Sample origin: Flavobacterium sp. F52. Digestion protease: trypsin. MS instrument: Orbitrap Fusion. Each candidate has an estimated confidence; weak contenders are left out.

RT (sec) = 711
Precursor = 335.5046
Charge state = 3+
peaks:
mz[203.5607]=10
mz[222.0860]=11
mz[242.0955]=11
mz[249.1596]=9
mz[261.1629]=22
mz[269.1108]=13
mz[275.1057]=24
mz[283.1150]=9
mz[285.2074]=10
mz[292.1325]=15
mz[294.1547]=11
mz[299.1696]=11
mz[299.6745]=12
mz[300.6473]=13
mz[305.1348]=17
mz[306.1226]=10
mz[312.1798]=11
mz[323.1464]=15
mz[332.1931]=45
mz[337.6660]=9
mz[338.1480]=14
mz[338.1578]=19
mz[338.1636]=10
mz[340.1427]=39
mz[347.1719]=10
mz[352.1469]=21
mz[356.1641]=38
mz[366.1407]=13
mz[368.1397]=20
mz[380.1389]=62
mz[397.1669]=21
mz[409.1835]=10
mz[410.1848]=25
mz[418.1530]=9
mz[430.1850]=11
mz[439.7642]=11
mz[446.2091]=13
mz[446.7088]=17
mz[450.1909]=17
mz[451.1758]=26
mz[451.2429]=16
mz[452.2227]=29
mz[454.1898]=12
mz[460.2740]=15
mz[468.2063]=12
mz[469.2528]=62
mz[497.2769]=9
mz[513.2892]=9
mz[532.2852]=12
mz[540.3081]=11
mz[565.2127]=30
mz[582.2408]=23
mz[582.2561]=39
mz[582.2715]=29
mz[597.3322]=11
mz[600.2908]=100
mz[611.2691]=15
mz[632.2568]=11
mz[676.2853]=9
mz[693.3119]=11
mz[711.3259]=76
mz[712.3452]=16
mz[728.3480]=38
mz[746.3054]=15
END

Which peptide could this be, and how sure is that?
IYQMHANK
Match confidence: 99%
Runners-up: none

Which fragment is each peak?
y3 332.1931
y4 469.2528
y5 600.2908
y5^2 300.6473
y6 728.3480
y7^2 446.2091
y4-H2O 451.2429
y4-NH3 452.2227
y5-NH3^2 292.1325
y6-NH3 711.3259
y6-NH3^2 356.1641
a2 249.1596
int. HAN 323.1464
int. MHA 340.1427
int. QMH 397.1669

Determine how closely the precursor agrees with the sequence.
Compared with the calculated m/z (335.5043), the error amounts to +1.0 ppm.

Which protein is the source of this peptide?
Elongation factor G (fusA, A0AA94F027, Flavobacterium columnare), residues 374 to 381; it is shared, with other genes numbering 1.